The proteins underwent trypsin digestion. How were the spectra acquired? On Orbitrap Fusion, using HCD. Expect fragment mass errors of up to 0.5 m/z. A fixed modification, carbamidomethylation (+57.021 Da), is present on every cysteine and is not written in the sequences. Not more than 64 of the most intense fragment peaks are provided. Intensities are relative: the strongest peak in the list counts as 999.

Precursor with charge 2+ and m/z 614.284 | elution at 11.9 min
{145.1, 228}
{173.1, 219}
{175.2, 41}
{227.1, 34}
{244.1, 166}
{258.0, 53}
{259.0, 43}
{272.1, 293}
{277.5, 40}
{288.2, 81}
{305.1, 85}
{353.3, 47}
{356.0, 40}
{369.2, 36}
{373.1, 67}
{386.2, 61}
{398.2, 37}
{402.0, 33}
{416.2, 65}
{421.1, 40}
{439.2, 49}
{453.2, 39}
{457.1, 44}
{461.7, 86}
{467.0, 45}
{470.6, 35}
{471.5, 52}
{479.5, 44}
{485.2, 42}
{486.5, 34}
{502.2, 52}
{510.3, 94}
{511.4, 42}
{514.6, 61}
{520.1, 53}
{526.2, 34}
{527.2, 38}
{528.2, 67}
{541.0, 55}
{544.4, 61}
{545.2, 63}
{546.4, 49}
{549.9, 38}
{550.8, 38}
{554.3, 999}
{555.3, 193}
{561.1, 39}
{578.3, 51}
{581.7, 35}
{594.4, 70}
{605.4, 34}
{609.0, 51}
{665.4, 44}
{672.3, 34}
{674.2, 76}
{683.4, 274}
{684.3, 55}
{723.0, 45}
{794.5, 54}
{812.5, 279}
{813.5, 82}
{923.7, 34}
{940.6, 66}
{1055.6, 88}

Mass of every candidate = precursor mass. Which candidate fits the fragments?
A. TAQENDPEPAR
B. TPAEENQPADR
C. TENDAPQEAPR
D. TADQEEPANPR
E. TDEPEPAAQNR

D, that is, TADQEEPANPR. Count the b and y ions that match: 6 for A, 3 for B, 2 for C, 17 for D and 1 for E.

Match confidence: 99%
Labelled peaks:
554.3: y5
272.1: y2
812.5: y7
683.4: y6
145.1: a2
173.1: b2
555.3: y5 isotope
1055.6: y9
461.7: y8-H2O++
813.5: y7 isotope
288.2: b3
674.2: b6
940.6: y8
416.2: b4
545.2: b5
386.2: y3
684.3: y6 isotope
665.4: y6-H2O
175.2: y1
527.2: b5-H2O
398.2: b4-H2O
369.2: y3-NH3